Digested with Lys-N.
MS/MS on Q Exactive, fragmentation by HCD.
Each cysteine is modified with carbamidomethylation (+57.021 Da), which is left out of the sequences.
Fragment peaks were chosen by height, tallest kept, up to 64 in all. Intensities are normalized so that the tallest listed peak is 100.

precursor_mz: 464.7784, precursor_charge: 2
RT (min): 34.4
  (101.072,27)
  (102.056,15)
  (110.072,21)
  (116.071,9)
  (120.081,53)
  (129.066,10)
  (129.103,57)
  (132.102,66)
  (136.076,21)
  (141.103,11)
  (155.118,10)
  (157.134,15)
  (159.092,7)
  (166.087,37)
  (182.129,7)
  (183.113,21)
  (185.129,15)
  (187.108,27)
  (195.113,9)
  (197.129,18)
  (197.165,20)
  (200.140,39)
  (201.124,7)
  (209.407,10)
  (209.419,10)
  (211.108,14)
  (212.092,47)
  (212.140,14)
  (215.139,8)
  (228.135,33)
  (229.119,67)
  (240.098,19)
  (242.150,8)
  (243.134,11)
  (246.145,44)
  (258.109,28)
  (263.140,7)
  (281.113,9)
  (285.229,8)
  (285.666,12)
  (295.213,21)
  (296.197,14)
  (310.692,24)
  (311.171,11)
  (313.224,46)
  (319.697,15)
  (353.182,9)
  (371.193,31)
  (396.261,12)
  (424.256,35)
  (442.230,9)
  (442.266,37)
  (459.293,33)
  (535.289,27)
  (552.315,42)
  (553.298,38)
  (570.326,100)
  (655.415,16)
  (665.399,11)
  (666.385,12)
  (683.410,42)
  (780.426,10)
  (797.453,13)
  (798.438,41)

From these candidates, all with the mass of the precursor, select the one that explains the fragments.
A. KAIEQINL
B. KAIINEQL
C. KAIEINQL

A, peptide KAIEQINL.

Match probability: 0.99
Peaks accounted for: 570.326 b5; 229.119 y2-NH3; 132.102 y1; 313.224 b3; 246.145 y2; 552.315 b5-H2O; 683.410 b6; 200.140 b2; 553.298 b5-NH3; 442.266 b4; 424.256 b4-H2O; 228.135 y2-H2O; 371.193 IEQ internal; 258.109 EQ internal; 101.072 Q immonium; 295.213 b3-H2O; 183.113 b2-NH3; 240.098 EQ-H2O internal; 655.415 a6; 185.129 AI internal; 157.134 AI-CO internal; 102.056 E immonium; 296.197 b3-NH3; 797.453 b7; 285.666 b5++; 666.385 b6-NH3; 243.134 IE internal; 665.399 b6-H2O; 780.426 b7-NH3; 353.182 IEQ-H2O internal; 442.230 AIEQ internal; 285.229 a3; 242.150 QI internal; 215.139 IE-CO internal; 182.129 b2-H2O